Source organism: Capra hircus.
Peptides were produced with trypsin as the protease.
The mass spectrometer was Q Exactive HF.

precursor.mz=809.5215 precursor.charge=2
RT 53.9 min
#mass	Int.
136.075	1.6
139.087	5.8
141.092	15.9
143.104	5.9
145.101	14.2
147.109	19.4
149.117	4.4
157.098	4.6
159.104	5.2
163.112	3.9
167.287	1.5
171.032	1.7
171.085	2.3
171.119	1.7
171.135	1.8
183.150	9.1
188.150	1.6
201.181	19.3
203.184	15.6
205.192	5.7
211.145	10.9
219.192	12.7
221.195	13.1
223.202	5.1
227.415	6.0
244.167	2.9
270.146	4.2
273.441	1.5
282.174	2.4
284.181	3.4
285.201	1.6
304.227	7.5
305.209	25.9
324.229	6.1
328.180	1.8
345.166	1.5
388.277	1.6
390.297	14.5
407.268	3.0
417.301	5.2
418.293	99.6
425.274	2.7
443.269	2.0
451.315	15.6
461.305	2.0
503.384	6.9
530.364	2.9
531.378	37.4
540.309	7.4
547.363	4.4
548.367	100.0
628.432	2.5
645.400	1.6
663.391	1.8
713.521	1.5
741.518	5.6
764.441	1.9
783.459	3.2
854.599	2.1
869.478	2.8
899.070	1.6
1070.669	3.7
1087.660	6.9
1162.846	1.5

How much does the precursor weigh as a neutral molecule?
Multiplying (m/z − 1.00728) by 2 gives a neutral mass of 1617.028 Da.

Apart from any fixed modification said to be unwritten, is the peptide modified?
Reportable modification: yes; an iTRAQ 8-plex tag on the N-terminus and an iTRAQ 8-plex tag on K9.

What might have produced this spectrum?
[iTRAQ8plex]-IIPLLTDPK[iTRAQ8plex] (almost certain, 99%)

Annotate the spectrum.
y_1 = 451.315 | y_2 = 548.367 | y_3 = 663.391 | y_4 = 764.441 | y_7 = 1087.660 | b_1 = 418.293 | b_2 = 531.378 | b_3 = 628.432 | b_4 = 741.518 | b_5 = 854.599 | b_7 = 1070.669 | a_1 = 390.297 | a_2 = 503.384 | a_4 = 713.521 | int(IP-28) = 183.150 | int(IP) = 211.145 | int(PLLT) = 425.274 | cleaved tag = 305.209

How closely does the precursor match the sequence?
The calculated value is m/z 809.5236, and the resulting error is -2.6 ppm.

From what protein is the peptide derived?
Epoxide hydrolase 1 (A0A8C2S9Z3), residues 185 to 193; it is shared, with other genes numbering 3.